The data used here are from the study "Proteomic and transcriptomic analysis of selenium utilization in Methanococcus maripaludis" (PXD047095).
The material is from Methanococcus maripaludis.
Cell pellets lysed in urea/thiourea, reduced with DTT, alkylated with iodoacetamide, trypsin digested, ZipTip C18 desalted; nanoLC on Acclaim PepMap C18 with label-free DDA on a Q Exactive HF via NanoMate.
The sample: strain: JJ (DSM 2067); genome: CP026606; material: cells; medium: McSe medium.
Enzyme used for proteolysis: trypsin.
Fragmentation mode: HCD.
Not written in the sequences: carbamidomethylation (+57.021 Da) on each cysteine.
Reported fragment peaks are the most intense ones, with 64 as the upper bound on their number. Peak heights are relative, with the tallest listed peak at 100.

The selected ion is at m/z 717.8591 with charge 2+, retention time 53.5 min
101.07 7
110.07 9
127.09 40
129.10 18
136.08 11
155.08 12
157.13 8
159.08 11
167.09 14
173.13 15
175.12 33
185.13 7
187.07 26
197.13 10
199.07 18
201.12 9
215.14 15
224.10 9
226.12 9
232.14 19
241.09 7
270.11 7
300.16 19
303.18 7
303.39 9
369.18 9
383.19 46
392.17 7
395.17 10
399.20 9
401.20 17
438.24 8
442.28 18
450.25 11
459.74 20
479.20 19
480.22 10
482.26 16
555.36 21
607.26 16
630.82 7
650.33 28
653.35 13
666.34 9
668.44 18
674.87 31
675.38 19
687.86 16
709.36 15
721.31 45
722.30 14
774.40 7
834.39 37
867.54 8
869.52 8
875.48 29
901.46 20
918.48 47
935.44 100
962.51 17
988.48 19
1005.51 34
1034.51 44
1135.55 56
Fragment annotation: 175.12 -> y1 +R | 232.14 -> y2 +G | 392.17 -> y3 +C | 479.20 -> y4 +S | 607.26 -> y5 +Q | 721.31 -> y6 +N | 834.39 -> y7 +L | 935.44 -> y8 +T | 1034.51 -> y9 +V | 1135.55 -> y10 +T | 187.07 -> b2 +DA | 300.16 -> b3 +I | 401.20 -> b4 +T | 383.19 -> b4-H2O | 482.26 -> b5-H2O | 159.08 -> a2 | 157.13 -> internal-AI-CO | 173.13 -> internal-TV-CO | 185.13 -> internal-AI | 197.13 -> internal-IT-H2O | 201.12 -> internal-TV | 215.14 -> internal-IT | 101.07 -> imm. Q
Leading candidate: DAITVTLNQSCGR
Estimated confidence: 99%
PTMs: only the fixed ones | Calculated monoisotopic mass: 1433.6933 Da | Error: +7.2 ppm | Matched intensity: 47% | Backbone bonds with an ion: 11 of 12 | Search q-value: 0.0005 | Neutral mass: 1433.704 Da